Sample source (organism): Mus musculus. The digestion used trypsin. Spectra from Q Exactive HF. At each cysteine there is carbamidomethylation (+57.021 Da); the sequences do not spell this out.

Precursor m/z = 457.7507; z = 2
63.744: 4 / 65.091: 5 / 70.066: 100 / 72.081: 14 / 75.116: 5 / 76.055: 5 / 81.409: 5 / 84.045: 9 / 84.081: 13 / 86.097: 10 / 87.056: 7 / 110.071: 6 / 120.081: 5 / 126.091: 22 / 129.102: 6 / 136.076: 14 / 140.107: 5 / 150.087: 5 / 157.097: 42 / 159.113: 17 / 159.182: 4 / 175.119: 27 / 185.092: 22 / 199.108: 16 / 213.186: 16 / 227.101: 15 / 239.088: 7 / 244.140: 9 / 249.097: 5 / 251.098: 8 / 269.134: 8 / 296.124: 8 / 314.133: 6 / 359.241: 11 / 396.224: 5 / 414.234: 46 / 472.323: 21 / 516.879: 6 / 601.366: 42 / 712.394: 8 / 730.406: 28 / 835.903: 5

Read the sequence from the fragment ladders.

The precursor ion at m/z 457.7507 carries charge 2+, so its neutral mass is 913.487 Da.

Stepping through the y ions from the C-terminus, beginning from water plus a proton (19.018):
y1 175.119: +156.101 = R
y ion 359.241: +184.122 = a gap that may be A + L/I (this step gives no order)
y ion 472.323: +113.082 = L/I
y ion 601.366: +129.043 = E
y ion 730.406: +129.040 = E
Final y -> MH+: 184.09 = a gap that may be P + S (this step gives no order)

b ladder from the N-terminus, baseline proton = 1.007:
b2 185.092: +184.085 = a gap that may be P + S (this step gives no order)
b3 314.133: +129.041 = E

These singly charged ions give only part of the sequence: {184.085}EEL{184.122}R. L stands for leucine or isoleucine, which have the same mass.

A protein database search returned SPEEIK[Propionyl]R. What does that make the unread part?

- SP: calculated 184.085, observed 184.085
- K[Propionyl]: calculated 184.121, observed 184.122
Peptide mass: 913.487 Da (calculated).

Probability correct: 90%
Interpreted peaks: imm(P) 70.07; y6 2+ 414.23; a2 157.10; y4 601.37; y5 730.41; y1 175.12; b2 185.09; y3 472.32; internal-PE-CO 199.11; internal-PE 227.10; y2 359.24; imm(L/I) 86.10; imm(E-H2O) 84.05; y5-H2O 712.39; b3-H2O 296.12; b3 314.13